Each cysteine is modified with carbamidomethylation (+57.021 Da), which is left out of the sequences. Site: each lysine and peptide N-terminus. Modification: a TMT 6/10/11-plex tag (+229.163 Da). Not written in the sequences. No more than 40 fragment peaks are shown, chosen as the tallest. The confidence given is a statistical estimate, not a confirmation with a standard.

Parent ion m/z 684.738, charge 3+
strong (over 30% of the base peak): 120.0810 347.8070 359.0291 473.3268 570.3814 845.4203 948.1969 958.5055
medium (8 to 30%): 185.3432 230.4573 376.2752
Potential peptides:
- QQTEEILNAILPPK, highly likely, 90%
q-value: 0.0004 | Protein: Axonemal dynein light intermediate polypeptide 1 (dnali1, F1Q6H8) | Order not fixed by the main ion series: Q1-E5, L7-L11
Fragment annotation: 376.2752 is y1, 473.3268 is y2, 570.3814 is y3, 845.4203 is b5, 958.5055 is b6

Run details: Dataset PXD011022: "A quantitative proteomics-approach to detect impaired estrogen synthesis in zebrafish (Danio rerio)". Source species: Danio rerio. Conditions of this sample: material: testis; time: 21 days exposure. For digestion, trypsin was used. The peptides were measured on Q Exactive.